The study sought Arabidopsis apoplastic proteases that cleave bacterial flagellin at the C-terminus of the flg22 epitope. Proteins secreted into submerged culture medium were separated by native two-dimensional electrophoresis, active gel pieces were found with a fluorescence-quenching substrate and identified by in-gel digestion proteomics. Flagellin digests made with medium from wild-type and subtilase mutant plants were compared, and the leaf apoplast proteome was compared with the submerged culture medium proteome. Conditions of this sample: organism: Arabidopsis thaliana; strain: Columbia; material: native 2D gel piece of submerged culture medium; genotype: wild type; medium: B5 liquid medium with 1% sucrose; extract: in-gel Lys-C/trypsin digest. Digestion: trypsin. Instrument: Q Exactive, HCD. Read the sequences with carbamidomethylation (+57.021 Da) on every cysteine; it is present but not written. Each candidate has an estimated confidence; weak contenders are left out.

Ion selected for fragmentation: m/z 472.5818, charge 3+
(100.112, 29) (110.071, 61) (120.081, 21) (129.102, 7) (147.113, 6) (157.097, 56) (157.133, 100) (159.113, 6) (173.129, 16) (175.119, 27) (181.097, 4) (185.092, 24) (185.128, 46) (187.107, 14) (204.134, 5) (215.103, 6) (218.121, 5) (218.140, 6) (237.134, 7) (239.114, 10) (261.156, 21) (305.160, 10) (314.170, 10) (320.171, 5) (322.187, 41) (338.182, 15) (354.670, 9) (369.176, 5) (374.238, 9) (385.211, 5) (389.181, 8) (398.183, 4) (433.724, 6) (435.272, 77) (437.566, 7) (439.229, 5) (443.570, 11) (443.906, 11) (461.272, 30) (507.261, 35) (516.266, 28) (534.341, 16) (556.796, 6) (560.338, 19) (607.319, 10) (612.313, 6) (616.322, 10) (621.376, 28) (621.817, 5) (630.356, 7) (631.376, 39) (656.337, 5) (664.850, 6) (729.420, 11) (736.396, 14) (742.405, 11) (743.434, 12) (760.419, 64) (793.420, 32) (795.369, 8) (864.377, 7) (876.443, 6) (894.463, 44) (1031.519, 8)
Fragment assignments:
110.071,immonium H
120.081,immonium F
157.097,a2
159.113,internal SV-CO
175.119,y1
185.092,b2
187.107,internal SV
218.140,y3^2+
237.134,internal VH
239.114,internal HT
305.160,y2-NH3
320.171,internal TVH-H2O
322.187,y2
338.182,internal TVH
385.211,b4
389.181,b8-H2O^2+
398.183,b8^2+
435.272,y3
439.229,y8-NH3^2+
443.570,y12^3+
443.906,y12^3+ M+1
507.261,y9-H2O^2+
516.266,y9^2+
534.341,y4
556.796,y10-H2O^2+
607.319,y11-H2O^2+
612.313,b12-H2O^2+
616.322,y11^2+
621.376,y5
656.337,y12-NH3^2+
664.850,y12^2+
736.396,y6
793.420,y7
795.369,b8
864.377,b9-H2O
876.443,y8-H2O
894.463,y8
1031.519,y9
Call: SPTVHTGDSVIFR
Posterior probability: 99%
Bond coverage: 11 of 12; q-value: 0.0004; Observed mass: 1414.724 Da; Order not shown by the fragments: T3-V4